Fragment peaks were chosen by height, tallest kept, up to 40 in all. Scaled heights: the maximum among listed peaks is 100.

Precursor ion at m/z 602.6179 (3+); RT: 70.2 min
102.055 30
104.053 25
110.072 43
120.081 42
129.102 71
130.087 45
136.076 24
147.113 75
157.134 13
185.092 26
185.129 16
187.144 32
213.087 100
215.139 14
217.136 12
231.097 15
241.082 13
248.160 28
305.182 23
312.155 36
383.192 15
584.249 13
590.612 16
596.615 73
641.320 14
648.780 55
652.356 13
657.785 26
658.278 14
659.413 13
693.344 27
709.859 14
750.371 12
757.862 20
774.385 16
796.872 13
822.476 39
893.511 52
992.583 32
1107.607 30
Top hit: EEEHDRFLEEIMTK (almost certain, 99%)
Elemental formula: C77H120N20O28S
Precursor error: +0.9 ppm
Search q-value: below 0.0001
Taxon: Mus musculus
Observed mass: 1804.832 Da
Ions assigned:
102.055	a1
104.053	immonium M
110.072	immonium H
120.081	immonium F
129.102	y1-H2O
130.087	y1-NH3
147.113	y1
231.097	a2
241.082	b2-H2O
248.160	y2
596.615	parent-H2O 3+
648.780	b10-H2O 2+
657.785	b10 2+
709.859	y11 2+
750.371	y6
774.385	y12 2+

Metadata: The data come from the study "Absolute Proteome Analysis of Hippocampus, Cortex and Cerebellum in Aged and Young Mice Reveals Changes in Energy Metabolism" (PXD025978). Species: Mus musculus. Proteolytic enzyme: trypsin. Fragment spectra were generated by HCD and measured on Q Exactive HF.